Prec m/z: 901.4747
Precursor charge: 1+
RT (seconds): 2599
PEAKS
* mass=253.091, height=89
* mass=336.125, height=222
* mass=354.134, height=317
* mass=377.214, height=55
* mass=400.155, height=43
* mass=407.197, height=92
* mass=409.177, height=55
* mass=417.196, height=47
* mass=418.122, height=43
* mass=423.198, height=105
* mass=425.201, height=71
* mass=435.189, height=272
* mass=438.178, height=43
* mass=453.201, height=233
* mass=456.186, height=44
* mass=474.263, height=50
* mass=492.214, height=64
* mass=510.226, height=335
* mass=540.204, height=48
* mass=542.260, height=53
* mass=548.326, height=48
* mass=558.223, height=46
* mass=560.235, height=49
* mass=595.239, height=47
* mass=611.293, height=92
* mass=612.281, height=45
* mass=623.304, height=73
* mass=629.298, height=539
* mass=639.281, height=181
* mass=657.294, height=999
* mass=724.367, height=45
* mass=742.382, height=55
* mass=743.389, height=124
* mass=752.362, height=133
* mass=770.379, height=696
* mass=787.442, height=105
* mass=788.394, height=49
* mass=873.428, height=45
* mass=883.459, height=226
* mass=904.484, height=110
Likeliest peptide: DHTVGFIL
Confidence: 99%
Other possibilities: none found
Mods: none; Precursor mass error: -3.4 ppm; Intensity explained: 70%; Cleavages seen: 6 of 7; Observed mass: 900.467 Da
Assigned peaks:
b6 657.29
b7 770.38
a6 629.30
b5 510.23
b3 354.13
b4-H2O 435.19
b4 453.20
prec-H2O 883.46
b6-H2O 639.28
b7-H2O 752.36
b2 253.09
b5-H2O 492.21
a7 742.38
y5 548.33

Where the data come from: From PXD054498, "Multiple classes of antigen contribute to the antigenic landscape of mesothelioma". Sample: Homo sapiens. The sample: material: pleural effusion cells; clinical group: epithelioid malignant pleural mesothelioma; extract: HLA class I peptides (W6/32 immunoprecipitation). The peptides went into the measurement without being digested by a protease. Data acquired on Bruker Daltonics timsTOF series.